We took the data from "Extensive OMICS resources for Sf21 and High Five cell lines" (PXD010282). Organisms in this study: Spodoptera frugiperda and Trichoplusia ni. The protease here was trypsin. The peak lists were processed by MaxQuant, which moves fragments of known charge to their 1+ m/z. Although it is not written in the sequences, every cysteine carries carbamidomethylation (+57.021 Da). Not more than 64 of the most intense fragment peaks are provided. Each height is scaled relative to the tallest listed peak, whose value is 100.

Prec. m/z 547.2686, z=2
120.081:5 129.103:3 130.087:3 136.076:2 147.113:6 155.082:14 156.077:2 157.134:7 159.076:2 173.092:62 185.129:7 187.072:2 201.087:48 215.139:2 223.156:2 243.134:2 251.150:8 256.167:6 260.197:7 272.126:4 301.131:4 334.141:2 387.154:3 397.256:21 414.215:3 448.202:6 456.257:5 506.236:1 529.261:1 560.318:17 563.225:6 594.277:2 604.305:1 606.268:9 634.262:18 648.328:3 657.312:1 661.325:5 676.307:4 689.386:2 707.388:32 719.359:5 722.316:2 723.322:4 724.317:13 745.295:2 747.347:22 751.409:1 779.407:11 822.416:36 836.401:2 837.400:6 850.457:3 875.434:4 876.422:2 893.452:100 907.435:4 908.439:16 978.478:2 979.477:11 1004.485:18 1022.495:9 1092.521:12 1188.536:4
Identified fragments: 147.113 [y1+], 260.197 [y2+], 397.256 [y3+], 560.318 [y4+], 707.388 [y5+], 822.416 [y6+], 893.452 [y7+], 1022.495 [y8+], 201.087 [b2+], 272.126 [b3+], 387.154 [b4+], 129.103 [y1-H2O+], 130.087 [y1-NH3+], 875.434 [y7-H2O+], 876.422 [y7-NH3+], 1004.485 [y8-H2O+], 173.092 [a2+], 159.076 [int. AD-CO], 187.072 [int. AD], 223.156 [int. HL-CO], 251.150 [int. HL], 301.131 [int. YH], 334.141 [int. ADF], 414.215 [int. YHL], 448.202 [int. FYH], 563.225 [int. DFYH], 120.081 [imm F], 136.076 [imm Y]
Best candidate: AEADFYHLK
P(correct): 99%
Formula: C51H72N12O15 | Monoisotopic mass: 1092.5240 Da | Mass error: -1.2 ppm | Matched intensity: 66% | Backbone bonds with an ion: 8 of 8 | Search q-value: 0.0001 | Source protein: Erlin-2-like (LOC113507642, A0A7E5X1R5) | Protein's organism: Trichoplusia ni | Order not shown by the fragments: none